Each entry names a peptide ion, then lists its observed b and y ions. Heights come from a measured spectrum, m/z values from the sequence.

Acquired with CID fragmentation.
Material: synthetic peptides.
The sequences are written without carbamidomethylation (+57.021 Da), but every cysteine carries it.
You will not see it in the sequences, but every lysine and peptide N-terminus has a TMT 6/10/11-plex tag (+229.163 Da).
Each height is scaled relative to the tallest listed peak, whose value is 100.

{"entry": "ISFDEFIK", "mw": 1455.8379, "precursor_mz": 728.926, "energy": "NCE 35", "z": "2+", "mz_values": [343.254, 376.276, 430.286, 489.360, 577.355, 636.428, 692.382, 765.471, 821.424, 880.498, 968.493, 1027.566, 1081.577, 1114.598], "intensity_values": [27, 44, 15, 20, 9, 30, 100, 81, 24, 18, 22, 15, 25, 60], "ion": ["b1", "y1", "b2", "y2", "b3", "y3", "b4", "y4", "b5", "y5", "b6", "y6", "b7", "y7"]}

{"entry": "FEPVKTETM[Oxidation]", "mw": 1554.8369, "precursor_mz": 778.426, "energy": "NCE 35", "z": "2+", "mz_values": [377.239, 506.281, 530.334, 580.858, 645.379, 695.903, 702.402, 1050.570, 1179.613], "intensity_values": [17, 75, 17, 17, 100, 75, 8, 50, 8], "ion": ["b1", "b2", "b5++", "b6++", "b7++", "b8++", "b4", "y7", "y8"]}

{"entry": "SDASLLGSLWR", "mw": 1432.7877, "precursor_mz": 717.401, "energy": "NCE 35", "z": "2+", "mz_values": [317.202, 361.198, 432.229, 474.282, 503.266, 561.314, 590.298, 618.336, 703.382, 731.420, 816.466, 844.504, 873.488, 931.536, 960.520, 1002.573, 1073.604, 1117.600, 1259.683], "intensity_values": [9, 4, 82, 6, 12, 6, 18, 21, 38, 17, 33, 7, 10, 17, 21, 100, 24, 13, 13], "ion": ["b1", "y2", "b2", "y3", "b3", "y4", "b4", "y5", "b5", "y6", "b6", "y7", "b7", "y8", "b8", "y9", "b9", "y10", "b10"]}

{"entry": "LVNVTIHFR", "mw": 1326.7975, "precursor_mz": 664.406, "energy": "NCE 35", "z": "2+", "mz_values": [286.669, 322.187, 343.254, 386.727, 442.323, 443.748, 459.246, 493.283, 503.816, 556.366, 572.330, 577.350, 673.378, 756.482, 772.446, 869.566, 886.489, 985.558, 1006.625, 1153.693], "intensity_values": [3, 14, 49, 13, 59, 9, 14, 8, 64, 45, 23, 45, 26, 48, 30, 96, 76, 100, 34, 51], "ion": ["y4++", "y2", "b1", "y6++", "b2", "y7++", "y3", "y8++", "b7++", "b3", "y4", "b8++", "y5", "b5", "y6", "b6", "y7", "y8", "b7", "b8"]}

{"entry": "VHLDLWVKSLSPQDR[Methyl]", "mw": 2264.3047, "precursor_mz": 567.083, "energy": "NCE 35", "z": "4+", "mz_values": [189.135, 233.652, 265.140, 290.194, 308.656, 329.239, 347.708, 404.250, 408.714, 432.220, 466.298, 483.971, 486.947, 497.290, 512.982, 524.642, 529.273, 546.824, 550.676, 579.382, 587.343, 612.038, 616.305, 636.877, 646.365, 693.066, 694.409, 725.453, 729.389, 729.917, 768.969, 786.459, 807.493, 816.421, 825.511, 843.972, 869.027, 993.572], "intensity_values": [2, 2, 3, 3, 3, 3, 49, 27, 1, 2, 17, 69, 6, 33, 62, 3, 40, 30, 16, 16, 62, 1, 100, 54, 2, 3, 9, 5, 5, 47, 2, 19, 18, 15, 7, 16, 4, 1], "ion": ["y1", "b2++", "y4++", "b3++", "y5++", "b1", "b4++", "b5++", "y7++", "y3", "b2", "b8+++", "y10+++", "b6++", "b9+++", "y11+++", "y4", "b7++", "b10+++", "b3", "y8++", "b12+++", "y5", "y9++", "y14+++", "b14+++", "b4", "b8++", "y6", "y10++", "b9++", "y11++", "b5", "y7", "b10++", "y12++", "b11++", "b6"]}

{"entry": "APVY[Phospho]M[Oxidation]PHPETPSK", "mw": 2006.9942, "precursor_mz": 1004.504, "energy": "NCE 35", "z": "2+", "mz_values": [301.207, 376.276, 398.260, 463.308, 497.328, 512.785, 560.361, 561.256, 661.408, 724.828, 740.358, 756.344, 773.354, 790.451, 805.878, 816.870, 854.404, 887.504, 984.446, 1024.562, 1121.615, 1218.558, 1268.651, 1347.601, 1448.648, 1511.680, 1545.701, 1610.749, 1632.733, 1707.802], "intensity_values": [8, 15, 1, 3, 5, 1, 38, 10, 26, 1, 9, 3, 9, 4, 29, 2, 64, 100, 3, 5, 69, 1, 6, 12, 3, 2, 4, 3, 1, 16], "ion": ["b1", "y1", "b2", "y2", "b3", "y7++", "y3", "b7++", "y4", "b10++", "b4", "y10++", "b11++", "y5", "y11++", "b12++", "y12++", "y6", "b6", "y7", "y8", "b8", "y9", "b9", "b10", "y10", "b11", "y11", "b12", "y12"]}

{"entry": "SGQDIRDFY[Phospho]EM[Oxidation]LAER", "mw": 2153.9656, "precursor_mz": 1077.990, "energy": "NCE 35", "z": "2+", "mz_values": [374.224, 375.199, 488.283, 501.264, 502.282, 504.199, 617.309, 635.318, 730.393, 760.835, 764.361, 769.839, 827.353, 834.352, 886.494, 890.894, 891.382, 919.893, 926.413, 990.934, 1001.521, 1007.390, 1148.590, 1154.459, 1269.486, 1391.619, 1425.587, 1520.662, 1538.671, 1653.698, 1667.697, 1780.781, 1781.756, 1851.819, 1980.861], "intensity_values": [2, 5, 4, 2, 8, 1, 100, 12, 8, 3, 2, 5, 1, 2, 15, 4, 4, 7, 6, 12, 50, 18, 6, 35, 9, 4, 4, 10, 39, 3, 1, 3, 2, 1, 12], "ion": ["b2", "y3", "y4", "b7++", "b3", "y7++", "b4", "y5", "b5", "b10++", "y6", "y11++", "y12++", "b11++", "b6", "b12++", "y13++", "y14++", "b13++", "b14++", "b7", "y7", "b8", "y8", "y9", "b9", "y10", "b10", "y11", "y12", "b11", "b12", "y13", "b13", "b14"]}

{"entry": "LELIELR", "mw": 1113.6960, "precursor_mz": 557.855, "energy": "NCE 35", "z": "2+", "mz_values": [175.119, 288.203, 343.254, 417.246, 472.297, 530.330, 585.381, 643.414, 698.465, 772.456, 827.508, 940.592], "intensity_values": [7, 73, 7, 1, 33, 5, 15, 9, 20, 9, 100, 9], "ion": ["y1", "y2", "b1", "y3", "b2", "y4", "b3", "y5", "b4", "y6", "b5", "b6"]}

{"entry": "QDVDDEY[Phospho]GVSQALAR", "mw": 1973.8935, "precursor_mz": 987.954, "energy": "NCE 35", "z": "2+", "mz_values": [358.229, 359.240, 372.722, 430.277, 473.256, 522.747, 558.336, 572.324, 587.269, 644.782, 645.368, 687.351, 702.296, 744.436, 751.830, 801.458, 802.378, 809.343, 931.421, 1044.487, 1173.530, 1174.450, 1231.472, 1288.557, 1330.540, 1403.584, 1417.572, 1502.652, 1545.631, 1616.668, 1617.679, 1729.752, 1800.789], "intensity_values": [13, 6, 1, 7, 61, 1, 7, 19, 3, 7, 18, 80, 4, 8, 3, 22, 100, 6, 25, 19, 26, 20, 10, 67, 18, 23, 3, 28, 4, 5, 14, 6, 11], "ion": ["b1", "y3", "y7++", "y4", "b2", "y9++", "y5", "b3", "y10++", "y11++", "y6", "b4", "y12++", "y7", "y13++", "y8", "b5", "y14++", "b6", "y9", "y10", "b7", "b8", "y11", "b9", "y12", "b10", "y13", "b11", "b12", "y14", "b13", "b14"]}

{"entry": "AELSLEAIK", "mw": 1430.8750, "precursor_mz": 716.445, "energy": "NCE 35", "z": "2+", "mz_values": [301.207, 376.276, 401.765, 430.250, 489.360, 543.334, 560.397, 630.366, 689.440, 743.450, 802.524, 872.493, 889.556, 943.530, 1002.640, 1056.614, 1131.682], "intensity_values": [24, 94, 1, 91, 50, 54, 100, 56, 57, 36, 38, 94, 75, 78, 57, 61, 31], "ion": ["b1", "y1", "y5++", "b2", "y2", "b3", "y3", "b4", "y4", "b5", "y5", "b6", "y6", "b7", "y7", "b8", "y8"]}

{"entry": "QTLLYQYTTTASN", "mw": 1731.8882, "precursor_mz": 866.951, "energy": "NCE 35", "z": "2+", "mz_values": [291.130, 392.178, 459.276, 493.225, 572.361, 594.273, 685.445, 757.336, 848.508, 885.395, 976.567, 1048.458, 1139.630, 1161.542, 1240.677, 1341.725, 1442.773, 1513.810], "intensity_values": [8, 15, 8, 15, 31, 23, 77, 69, 100, 23, 62, 46, 54, 15, 38, 31, 31, 15], "ion": ["y3", "y4", "b2", "y5", "b3", "y6", "b4", "y7", "b5", "y8", "b6", "y9", "b7", "y10", "b8", "b9", "b10", "b11"]}

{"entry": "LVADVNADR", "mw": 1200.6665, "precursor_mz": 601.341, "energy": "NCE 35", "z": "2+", "mz_values": [175.119, 343.254, 361.183, 442.323, 475.226, 513.360, 574.294, 628.387, 689.321, 727.455, 760.358, 841.498, 859.427, 912.535, 1027.562], "intensity_values": [9, 22, 1, 16, 2, 11, 92, 100, 4, 11, 14, 12, 32, 7, 54], "ion": ["y1", "b1", "y3", "b2", "y4", "b3", "y5", "b4", "y6", "b5", "y7", "b6", "y8", "b7", "b8"]}

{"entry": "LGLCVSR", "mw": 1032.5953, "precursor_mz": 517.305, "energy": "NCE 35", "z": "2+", "mz_values": [175.119, 262.151, 343.254, 361.219, 400.276, 513.360, 521.250, 634.334, 673.390, 691.356, 772.459, 859.491], "intensity_values": [31, 6, 34, 8, 38, 2, 1, 10, 83, 100, 70, 68], "ion": ["y1", "y2", "b1", "y3", "b2", "b3", "y4", "y5", "b4", "y6", "b5", "b6"]}